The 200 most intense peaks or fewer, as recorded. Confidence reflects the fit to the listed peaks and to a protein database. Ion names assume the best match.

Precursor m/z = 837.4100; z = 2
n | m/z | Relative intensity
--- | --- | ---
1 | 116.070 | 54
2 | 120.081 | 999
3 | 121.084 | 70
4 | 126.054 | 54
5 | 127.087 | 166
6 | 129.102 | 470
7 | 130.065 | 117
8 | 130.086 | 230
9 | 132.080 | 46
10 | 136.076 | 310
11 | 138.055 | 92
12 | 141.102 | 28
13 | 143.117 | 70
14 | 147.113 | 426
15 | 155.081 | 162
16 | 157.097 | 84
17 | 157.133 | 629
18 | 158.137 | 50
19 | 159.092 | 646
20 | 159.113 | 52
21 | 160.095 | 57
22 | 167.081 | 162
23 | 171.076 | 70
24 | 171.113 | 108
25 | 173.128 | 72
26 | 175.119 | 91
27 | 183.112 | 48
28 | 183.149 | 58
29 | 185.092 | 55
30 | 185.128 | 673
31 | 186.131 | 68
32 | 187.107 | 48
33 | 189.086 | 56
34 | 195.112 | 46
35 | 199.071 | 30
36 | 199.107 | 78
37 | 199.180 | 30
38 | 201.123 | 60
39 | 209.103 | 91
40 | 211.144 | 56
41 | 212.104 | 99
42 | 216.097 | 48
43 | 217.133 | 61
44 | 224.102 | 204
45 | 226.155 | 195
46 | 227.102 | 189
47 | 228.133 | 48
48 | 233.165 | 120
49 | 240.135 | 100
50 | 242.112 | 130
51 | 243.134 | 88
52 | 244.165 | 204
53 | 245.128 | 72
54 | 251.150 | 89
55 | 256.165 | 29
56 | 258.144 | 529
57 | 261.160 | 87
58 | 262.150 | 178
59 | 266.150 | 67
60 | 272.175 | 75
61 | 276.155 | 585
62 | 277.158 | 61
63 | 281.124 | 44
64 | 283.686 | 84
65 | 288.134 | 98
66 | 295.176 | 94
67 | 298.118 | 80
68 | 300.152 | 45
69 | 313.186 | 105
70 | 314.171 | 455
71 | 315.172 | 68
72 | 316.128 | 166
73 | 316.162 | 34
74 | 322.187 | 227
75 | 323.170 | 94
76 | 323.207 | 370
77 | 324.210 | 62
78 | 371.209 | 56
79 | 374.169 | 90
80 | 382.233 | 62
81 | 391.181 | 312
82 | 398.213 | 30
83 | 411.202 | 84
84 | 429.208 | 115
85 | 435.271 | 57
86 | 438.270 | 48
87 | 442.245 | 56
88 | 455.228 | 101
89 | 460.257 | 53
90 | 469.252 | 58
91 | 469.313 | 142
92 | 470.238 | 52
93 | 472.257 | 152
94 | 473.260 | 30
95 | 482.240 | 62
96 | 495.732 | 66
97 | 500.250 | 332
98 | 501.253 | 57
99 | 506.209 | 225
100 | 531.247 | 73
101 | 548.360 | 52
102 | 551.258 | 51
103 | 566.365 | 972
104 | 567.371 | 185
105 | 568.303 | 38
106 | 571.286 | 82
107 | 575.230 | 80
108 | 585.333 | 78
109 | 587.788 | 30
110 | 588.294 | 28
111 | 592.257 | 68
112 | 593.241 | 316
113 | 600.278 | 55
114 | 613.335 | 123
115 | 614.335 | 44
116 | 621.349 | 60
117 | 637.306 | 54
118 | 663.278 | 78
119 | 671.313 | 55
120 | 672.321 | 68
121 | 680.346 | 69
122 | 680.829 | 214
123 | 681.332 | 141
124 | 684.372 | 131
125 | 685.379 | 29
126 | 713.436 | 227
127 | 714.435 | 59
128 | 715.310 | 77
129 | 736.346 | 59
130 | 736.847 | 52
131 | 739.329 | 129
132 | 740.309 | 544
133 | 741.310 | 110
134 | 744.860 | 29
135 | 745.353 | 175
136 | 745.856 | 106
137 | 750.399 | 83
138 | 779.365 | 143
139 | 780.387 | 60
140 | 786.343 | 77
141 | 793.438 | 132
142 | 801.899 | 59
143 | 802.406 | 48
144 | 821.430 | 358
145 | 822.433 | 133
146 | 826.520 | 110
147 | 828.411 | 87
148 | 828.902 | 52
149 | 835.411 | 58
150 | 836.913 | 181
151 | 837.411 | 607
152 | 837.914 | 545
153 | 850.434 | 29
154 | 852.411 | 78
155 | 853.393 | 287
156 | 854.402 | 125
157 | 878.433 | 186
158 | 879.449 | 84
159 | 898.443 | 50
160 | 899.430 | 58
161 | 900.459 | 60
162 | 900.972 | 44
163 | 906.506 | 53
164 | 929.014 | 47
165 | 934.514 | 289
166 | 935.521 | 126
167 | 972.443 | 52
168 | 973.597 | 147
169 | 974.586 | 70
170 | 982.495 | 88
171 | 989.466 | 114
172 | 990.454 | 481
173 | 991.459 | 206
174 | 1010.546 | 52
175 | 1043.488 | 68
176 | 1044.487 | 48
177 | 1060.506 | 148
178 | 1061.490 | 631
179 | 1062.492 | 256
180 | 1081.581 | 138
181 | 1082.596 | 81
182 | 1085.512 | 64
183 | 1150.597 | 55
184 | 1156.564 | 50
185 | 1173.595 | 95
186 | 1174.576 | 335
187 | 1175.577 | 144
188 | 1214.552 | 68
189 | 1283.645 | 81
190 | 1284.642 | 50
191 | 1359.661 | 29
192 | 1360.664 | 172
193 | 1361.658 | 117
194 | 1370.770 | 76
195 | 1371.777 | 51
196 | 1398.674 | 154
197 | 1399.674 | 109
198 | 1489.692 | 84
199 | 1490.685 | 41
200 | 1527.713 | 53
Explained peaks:
120.08 imm(F)
185.13 b2+
159.09 imm(W)
1061.49 y9+
157.13 a2+
837.41 prec++
276.16 y2+
837.91 prec++ isotope
740.31 y6+
258.14 y2-H2O+
990.45 y8+
129.10 y1-H2O+
314.17 b3+
147.11 y1+
821.43 b7+
1174.58 y10+
500.25 b4+
593.24 y5+
391.18 y3+
934.51 b8+
853.39 y7+
1062.49 y9+ isotope
130.09 y1-NH3+
322.19 LAH internal
506.21 y4+
680.83 y11++
991.46 y8+ isotope
745.35 y12++
1360.66 y11+
316.13 EW internal
1398.67 b12+
472.26 a4+
1175.58 y10+ isotope
681.33 y11++ isotope
1081.58 b9+
822.43 b7+ isotope
793.44 a7+
684.37 b6+
935.52 b8+ isotope
854.40 y7+ isotope
613.34 b5+
233.17 IF-CO internal
1361.66 y11+ isotope
741.31 y6+ isotope
1399.67 b12+ isotope
745.86 y12++ isotope
288.13 EW-CO internal
209.10 AH internal
251.15 HI internal
243.13 LE internal
261.16 IF internal
828.41 prec-H2O++
1489.69 y12+
1283.65 b11+
575.23 y5-H2O+
298.12 EW-H2O internal
531.25 y9++
121.08 imm(F) isotope
672.32 y11-NH3++
1043.49 y9-H2O+
186.13 b2+ isotope
315.17 b3+ isotope
495.73 y8++
482.24 b4-H2O+
277.16 y2+ isotope
801.90 y13++
736.35 y12-H2O++
469.25 AHIF internal
435.27 LAHI internal
501.25 b4+ isotope
160.10 imm(W) isotope
371.21 WLA internal
1150.60 b10-H2O+
1527.71 b13+
736.85 y12-H2O++ isotope
972.44 y8-H2O+
828.90 prec-NH3++
1284.64 b11+ isotope
158.14 a2+ isotope
1156.56 y10-H2O+
1044.49 y9-H2O+ isotope
802.41 y13++ isotope
614.34 b5+ isotope
1490.69 y12+ isotope
473.26 a4+ isotope
587.79 y10++
685.38 b6+ isotope
588.29 y10++ isotope
Sequences that fit:
- ALEWLAHIFSN[+0.9840]DEK - 99%
Modifications: deamidation on N11; Calculated mass: 1672.8097 Da; Share of listed intensity explained: 61%; From protein: Immunoglobulin heavy variable 2-26 (IGHV2-26, A0A0B4J1V2); Taxon: Homo sapiens; Neutral mass: 1672.805 Da; Order taken from the database: none

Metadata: organism=Homo sapiens. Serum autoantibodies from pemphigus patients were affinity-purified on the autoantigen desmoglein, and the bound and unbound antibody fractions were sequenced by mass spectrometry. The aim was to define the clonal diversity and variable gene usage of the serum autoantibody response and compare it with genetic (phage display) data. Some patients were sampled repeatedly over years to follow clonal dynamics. Serum IgG affinity-purified on desmoglein (Dsg1/Dsg3); bound and unbound fractions, heavy chains analysed, digested and run by LC-MS/MS on a Q Exactive Plus. Recorded for this sample: material: serum antibodies; extract: desmoglein affinity-purified (bound) fraction; method: LC-MS/MS, Q Exactive Plus. Proteolysis: trypsin. MS/MS fragmentation: HCD.